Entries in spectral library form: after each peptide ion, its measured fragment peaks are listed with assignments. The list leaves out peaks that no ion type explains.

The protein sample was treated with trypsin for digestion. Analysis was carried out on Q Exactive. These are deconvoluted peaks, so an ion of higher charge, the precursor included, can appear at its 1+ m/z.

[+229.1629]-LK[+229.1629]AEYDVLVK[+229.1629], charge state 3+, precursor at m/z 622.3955
1) mz[136.076] = 316 "immonium Y"
2) mz[230.170] = 999 "whole tag"
3) mz[315.260] = 105 "a1"
4) mz[343.255] = 169 "b1"
5) mz[376.276] = 664 "y1"
6) mz[475.345] = 220 "y2"
7) mz[588.429] = 126 "y3"
8) mz[672.518] = 40 "a2"
9) mz[687.497] = 95 "y4"
10) mz[700.512] = 67 "b2"
11) mz[771.549] = 37 "b3"
12) mz[802.525] = 43 "y5"
13) mz[872.598] = 85 "a4"
14) mz[900.592] = 170 "b4"
15) mz[965.588] = 32 "y6"
16) mz[1035.661] = 42 "a5"
17) mz[1063.656] = 27 "b5"
18) mz[1178.683] = 990 "b6"
19) mz[1249.757] = 31 "a7"
20) mz[1277.750] = 224 "b7"
21) mz[1362.842] = 21 "a8"
22) mz[1390.836] = 93 "b8"
23) mz[1522.928] = 22 "y9"
Probability: 0.99

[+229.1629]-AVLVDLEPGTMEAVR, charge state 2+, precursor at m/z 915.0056
1) mz[143.118] = 28 "internal-AV-CO"
2) mz[155.082] = 41 "internal-PG"
3) mz[157.109] = 17 "y1-H2O"
4) mz[158.093] = 59 "y1-NH3"
5) mz[171.113] = 18 "internal-AV"
6) mz[175.119] = 387 "y1"
7) mz[185.165] = 24 "internal-VL-CO"
8) mz[201.124] = 16 "internal-DL-CO"
9) mz[205.101] = 15 "internal-TM-CO"
10) mz[213.160] = 24 "internal-VL"
11) mz[229.118] = 16 "internal-DL"
12) mz[230.170] = 808 "whole tag"
13) mz[233.096] = 30 "internal-TM"
14) mz[238.118] = 75 "internal-PGT-H2O"
15) mz[243.134] = 16 "internal-LE"
16) mz[256.129] = 102 "internal-PGT"
17) mz[257.161] = 63 "y2-NH3"
18) mz[261.090] = 35 "internal-ME"
19) mz[273.212] = 392 "a1"
20) mz[301.207] = 999 "b1"
21) mz[328.187] = 27 "internal-LVD"
22) mz[328.198] = 28 "y3-NH3"
23) mz[332.127] = 39 "internal-MEA"
24) mz[345.224] = 264 "y3"
25) mz[372.281] = 296 "a2"
26) mz[387.170] = 27 "internal-PGTM"
27) mz[400.276] = 912 "b2"
28) mz[485.365] = 85 "a3"
29) mz[513.360] = 691 "b3"
30) mz[516.213] = 103 "internal-PGTME"
31) mz[584.434] = 33 "a4"
32) mz[587.250] = 80 "internal-PGTMEA"
33) mz[605.308] = 25 "y5"
34) mz[612.429] = 216 "b4"
35) mz[727.455] = 829 "b5"
36) mz[763.376] = 26 "y7"
37) mz[812.546] = 19 "a6"
38) mz[840.539] = 207 "b6"
39) mz[842.419] = 14 "y8-H2O"
40) mz[843.402] = 115 "y8-NH3"
41) mz[860.429] = 916 "y8"
42) mz[906.499] = 15 "p-NH3++"
43) mz[941.587] = 36 "a7"
44) mz[969.582] = 430 "b7"
45) mz[989.471] = 30 "y9"
46) mz[1102.556] = 540 "y10"
47) mz[1200.560] = 26 "y11-NH3"
48) mz[1217.582] = 211 "y11"
49) mz[1316.651] = 181 "y12"
50) mz[1429.734] = 207 "y13"
Probability: 0.99

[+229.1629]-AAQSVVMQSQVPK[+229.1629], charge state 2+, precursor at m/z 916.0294
1) mz[198.088] = 13 "internal-QS-H2O"
2) mz[216.098] = 30 "internal-QS"
3) mz[230.170] = 538 "whole tag"
4) mz[260.106] = 44 "internal-MQ"
5) mz[273.212] = 86 "a1"
6) mz[286.175] = 14 "internal-SVV"
7) mz[301.207] = 156 "b1"
8) mz[315.166] = 16 "internal-QSV"
9) mz[344.249] = 36 "a2"
10) mz[359.175] = 17 "internal-VMQ"
11) mz[372.245] = 156 "b2"
12) mz[376.276] = 187 "y1"
13) mz[472.308] = 39 "a3"
14) mz[473.329] = 999 "y2"
15) mz[475.197] = 11 "internal-MQSQ"
16) mz[500.303] = 179 "b3"
17) mz[559.341] = 43 "a4"
18) mz[569.325] = 43 "b4-H2O"
19) mz[572.397] = 74 "y3"
20) mz[587.335] = 277 "b4"
21) mz[658.409] = 115 "a5"
22) mz[668.393] = 65 "b5-H2O"
23) mz[683.429] = 17 "y4-NH3"
24) mz[686.404] = 339 "b5"
25) mz[700.456] = 18 "y4"
26) mz[757.478] = 23 "a6"
27) mz[785.472] = 377 "b6"
28) mz[787.488] = 55 "y5"
29) mz[1016.578] = 16 "a8"
30) mz[1044.571] = 94 "b8"
31) mz[1046.587] = 56 "y7"
32) mz[1103.605] = 11 "a9"
33) mz[1113.593] = 30 "b9-H2O"
34) mz[1131.604] = 51 "b9"
35) mz[1145.655] = 24 "y8"
36) mz[1231.666] = 20 "a10"
37) mz[1241.652] = 29 "b10-H2O"
38) mz[1242.640] = 15 "b10-NH3"
39) mz[1259.662] = 83 "b10"
40) mz[1330.733] = 11 "a11"
41) mz[1331.754] = 13 "y10"
42) mz[1358.730] = 47 "b11"
Probability: 0.99